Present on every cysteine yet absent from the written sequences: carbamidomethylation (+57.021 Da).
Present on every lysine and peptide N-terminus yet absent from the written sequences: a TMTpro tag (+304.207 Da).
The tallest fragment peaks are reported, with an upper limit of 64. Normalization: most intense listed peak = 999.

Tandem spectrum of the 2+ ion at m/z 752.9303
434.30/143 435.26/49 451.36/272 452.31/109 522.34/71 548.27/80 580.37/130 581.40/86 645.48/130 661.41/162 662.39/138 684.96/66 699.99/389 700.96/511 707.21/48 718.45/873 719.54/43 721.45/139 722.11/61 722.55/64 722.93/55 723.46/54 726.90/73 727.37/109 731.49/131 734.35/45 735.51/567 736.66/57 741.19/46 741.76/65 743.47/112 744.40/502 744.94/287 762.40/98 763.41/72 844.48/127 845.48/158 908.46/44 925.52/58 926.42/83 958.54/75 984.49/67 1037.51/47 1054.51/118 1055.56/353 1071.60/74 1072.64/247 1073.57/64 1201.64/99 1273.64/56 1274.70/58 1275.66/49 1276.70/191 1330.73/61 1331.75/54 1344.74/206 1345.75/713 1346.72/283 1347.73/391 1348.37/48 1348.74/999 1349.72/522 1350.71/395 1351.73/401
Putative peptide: ENLTYEK
Certainty: high, 90%
Mods: only the fixed ones; Theoretical neutral mass: 1503.8430 Da; Bond coverage: 6 of 6; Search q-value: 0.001; Precursor neutral mass: 1503.846 Da; Order not shown by the fragments: none
Matched peaks: 451.36 y(1)+, 580.37 y(2)+, 743.47 y(3)+, 844.48 y(4)+, 1071.60 y(6)+, 434.30 b(1)+, 548.27 b(2)+, 661.41 b(3)+, 762.40 b(4)+, 925.52 b(5)+, 1054.51 b(6)+, 908.46 b(5)-NH3+, 1037.51 b(6)-NH3+, 435.26 b(1)+ isotope, 452.31 y(1)+ isotope

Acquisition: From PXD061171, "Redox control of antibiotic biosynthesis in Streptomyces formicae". The sample material stems from Streptomyces formicae. Experimental condition: material: whole-cell biomass; medium: SFM agar; time: 5 days growth. Digest: trypsin. The spectra come from Orbitrap Eclipse, and fragmentation was by CID. Expect fragment mass errors of up to 0.5 m/z.